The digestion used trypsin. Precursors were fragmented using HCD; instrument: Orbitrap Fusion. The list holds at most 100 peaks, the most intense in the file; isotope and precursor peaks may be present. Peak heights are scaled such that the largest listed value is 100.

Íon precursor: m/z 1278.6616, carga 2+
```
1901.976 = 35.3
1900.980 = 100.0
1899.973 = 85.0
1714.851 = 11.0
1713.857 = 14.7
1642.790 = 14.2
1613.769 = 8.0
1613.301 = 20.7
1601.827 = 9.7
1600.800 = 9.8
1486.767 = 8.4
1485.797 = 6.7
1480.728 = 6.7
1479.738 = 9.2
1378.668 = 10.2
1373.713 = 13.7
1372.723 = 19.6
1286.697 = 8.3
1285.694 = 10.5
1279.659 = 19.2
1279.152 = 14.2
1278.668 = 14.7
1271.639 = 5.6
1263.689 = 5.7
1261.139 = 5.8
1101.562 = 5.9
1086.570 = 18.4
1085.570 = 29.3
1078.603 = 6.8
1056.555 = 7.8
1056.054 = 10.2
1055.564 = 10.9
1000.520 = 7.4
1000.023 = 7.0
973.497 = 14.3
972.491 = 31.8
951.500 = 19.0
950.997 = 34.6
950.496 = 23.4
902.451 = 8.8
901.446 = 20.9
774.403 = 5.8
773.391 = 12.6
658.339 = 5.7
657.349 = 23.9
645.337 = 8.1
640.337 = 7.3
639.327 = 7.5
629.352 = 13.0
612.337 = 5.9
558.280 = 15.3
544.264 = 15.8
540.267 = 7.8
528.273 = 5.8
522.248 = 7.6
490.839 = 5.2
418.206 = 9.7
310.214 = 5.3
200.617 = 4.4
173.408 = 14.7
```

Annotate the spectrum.
418.206: y3 | 540.267: b5-H2O | 558.280: b5 | 629.352: a6 | 639.327: b6-H2O | 645.337: y5 | 657.349: b6 | 773.391: y6 | 901.446: y7 | 902.451: y7 M+1 | 950.496: y17++ | 950.997: y17++ M+1 | 951.500: y17++ M+2 | 972.491: y8 | 973.497: y8 M+1 | 1000.023: y18++ | 1000.520: y18++ M+1 | 1085.570: y9 | 1086.570: y9 M+1 | 1271.639: b12 | 1278.668: parent++ | 1285.694: y11 | 1286.697: y11 M+1 | 1372.723: y12 | 1485.797: y13 | 1899.973: y17 | 1900.980: y17 M+1 | 1901.976: y17 M+2

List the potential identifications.
ELLSDVPTTDLSSILAQQQVQDR 0.99

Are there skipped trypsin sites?
No site was missed.

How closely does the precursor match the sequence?
m/z calculated: 1278.6612. Resulting error: +0.3 ppm.

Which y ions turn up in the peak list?
y3, y5, y6, y7, y8, y9, y11, y12, y13, y17 and y18.